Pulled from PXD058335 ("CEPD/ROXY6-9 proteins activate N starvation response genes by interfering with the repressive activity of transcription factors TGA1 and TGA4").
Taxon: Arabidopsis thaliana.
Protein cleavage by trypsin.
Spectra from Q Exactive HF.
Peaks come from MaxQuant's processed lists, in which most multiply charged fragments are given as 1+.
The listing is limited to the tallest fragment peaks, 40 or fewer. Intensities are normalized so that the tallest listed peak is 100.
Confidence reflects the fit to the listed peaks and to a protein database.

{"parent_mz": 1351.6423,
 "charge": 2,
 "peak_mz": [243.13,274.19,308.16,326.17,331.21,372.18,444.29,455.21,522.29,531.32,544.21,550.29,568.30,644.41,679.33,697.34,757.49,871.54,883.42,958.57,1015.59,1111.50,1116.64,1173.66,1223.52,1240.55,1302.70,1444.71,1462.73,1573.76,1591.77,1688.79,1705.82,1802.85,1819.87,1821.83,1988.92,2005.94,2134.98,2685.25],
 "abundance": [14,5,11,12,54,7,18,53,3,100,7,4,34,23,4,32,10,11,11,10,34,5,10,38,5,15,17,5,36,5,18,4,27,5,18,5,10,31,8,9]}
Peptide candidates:
* [-17.0265]-QTIELEWNNEC[+57.0215]EGTGSNLISLGVR - 99%
Elemental formula: C114H180N32O42S
Precursor mass error: +1.7 ppm
Cleavages seen: 20 of 23
Precursor neutral mass: 2701.270 Da
Peaks accounted for:
y2: 274.19
y3: 331.21
y4: 444.29
y5: 531.32
y6: 644.41
y7: 757.49
y8: 871.54
y9: 958.57
y10: 1015.59
y11: 1116.64
y12: 1173.66
y13: 1302.70
y14: 1462.73
y15: 1591.77
y16: 1705.82
y17: 1819.87
y18: 2005.94
y19: 2134.98
b3: 326.17
b4: 455.21
b5: 568.30
b6: 697.34
b7: 883.42
b9: 1111.50
b10: 1240.55
y14-H2O: 1444.71
y15-H2O: 1573.76
y16-NH3: 1688.79
y17-NH3: 1802.85
y18-NH3: 1988.92
b3-H2O: 308.16
b5-H2O: 550.29
b6-H2O: 679.33
b10-NH3: 1223.52
internal IE: 243.13
internal ELE: 372.18
internal EWNN: 544.21